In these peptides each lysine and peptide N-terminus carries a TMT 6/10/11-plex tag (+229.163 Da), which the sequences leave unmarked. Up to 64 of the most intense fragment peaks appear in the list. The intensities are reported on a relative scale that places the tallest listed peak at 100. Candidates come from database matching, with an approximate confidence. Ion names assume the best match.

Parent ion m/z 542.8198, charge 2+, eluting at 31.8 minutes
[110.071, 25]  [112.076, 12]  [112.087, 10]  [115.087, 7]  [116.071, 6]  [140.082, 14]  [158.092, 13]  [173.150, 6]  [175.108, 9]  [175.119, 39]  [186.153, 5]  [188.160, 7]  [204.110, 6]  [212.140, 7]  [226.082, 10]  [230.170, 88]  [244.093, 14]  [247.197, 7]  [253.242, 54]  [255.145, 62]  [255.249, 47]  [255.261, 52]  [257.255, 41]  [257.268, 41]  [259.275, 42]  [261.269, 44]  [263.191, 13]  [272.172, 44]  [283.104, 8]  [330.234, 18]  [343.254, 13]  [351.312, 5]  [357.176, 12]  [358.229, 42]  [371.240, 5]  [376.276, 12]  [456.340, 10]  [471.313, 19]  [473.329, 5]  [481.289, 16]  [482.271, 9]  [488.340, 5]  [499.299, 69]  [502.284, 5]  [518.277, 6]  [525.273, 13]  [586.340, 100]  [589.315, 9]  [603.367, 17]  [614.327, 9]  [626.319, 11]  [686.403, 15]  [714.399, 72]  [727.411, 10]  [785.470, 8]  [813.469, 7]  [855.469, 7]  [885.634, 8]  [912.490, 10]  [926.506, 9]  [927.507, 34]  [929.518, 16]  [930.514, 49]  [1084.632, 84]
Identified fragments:
y(1)	175.119
y(2)	272.172
y(3)	371.240
y(4)	499.299
y(5)	614.327
y(6)	727.411
b(1)	358.229
b(2)	471.313
b(3)	586.340
b(4)	714.399
b(5)	813.469
y(1)-NH3	158.092
y(2)-NH3	255.145
y(4)-H2O	481.289
y(4)-NH3	482.271
a(1)	330.234
a(4)	686.403
a(5)	785.470
parent	1084.632
int. LDQ	357.176
immonium R-NH3	112.087
tag ion	230.170
Proposed peptides:
#1 QLDQVPR, near certain
Modifications: only the fixed ones
Elemental formula: C44[13C]4H82N13[15N]O14
Calculated mass: 1083.6239 Da
Matched intensity: 51%
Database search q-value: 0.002
Source protein: Cupin type-1 domain-containing protein (KIW84_032049, A0A9D4XTC5)
Protein's organism: Pisum sativum
Observed mass: 1083.625 Da
Termini: one end was not made by the enzyme
Stretches of unproven order: none

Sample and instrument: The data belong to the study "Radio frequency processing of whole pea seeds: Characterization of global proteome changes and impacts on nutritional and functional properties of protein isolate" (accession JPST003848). Origin (species): Lathyrus oleraceus subsp. oleraceus. Experimental condition: material: seed protein isolate. Protease: trypsin. Note that the instrument was Q Exactive.